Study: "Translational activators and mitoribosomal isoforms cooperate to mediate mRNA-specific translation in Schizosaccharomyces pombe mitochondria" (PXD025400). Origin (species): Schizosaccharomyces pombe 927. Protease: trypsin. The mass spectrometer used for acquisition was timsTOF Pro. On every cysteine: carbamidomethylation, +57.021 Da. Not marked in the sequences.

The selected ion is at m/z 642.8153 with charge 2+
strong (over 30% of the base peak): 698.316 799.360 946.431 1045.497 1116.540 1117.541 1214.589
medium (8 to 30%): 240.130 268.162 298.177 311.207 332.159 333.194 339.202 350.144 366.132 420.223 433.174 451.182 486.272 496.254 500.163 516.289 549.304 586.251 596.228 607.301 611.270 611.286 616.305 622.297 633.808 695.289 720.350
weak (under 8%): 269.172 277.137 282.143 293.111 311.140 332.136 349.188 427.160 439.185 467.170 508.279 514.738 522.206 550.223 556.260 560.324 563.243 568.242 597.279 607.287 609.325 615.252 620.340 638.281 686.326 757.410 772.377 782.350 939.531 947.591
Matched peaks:
333.19: y2
496.25: y3
611.29: y4
698.32: y5
799.36: y6
946.43: y7
1045.50: y8
1116.54: y9
607.30: y10(2+)
240.13: b3
339.20: b4
486.27: b5
782.35: y6-NH3
514.74: y8-NH3(2+)
311.21: a4
633.81: parent-H2O(2+)
366.13: int. SDY
451.18: int. FTSD
Top candidate: APAVFTSDYWK [99%]
Molecular formula: C62H85N13O17
Calculated monoisotopic mass: 1283.6186 Da
Precursor mass error: -2.0 ppm
Organism: Schizosaccharomyces pombe
Observed mass: 1283.616 Da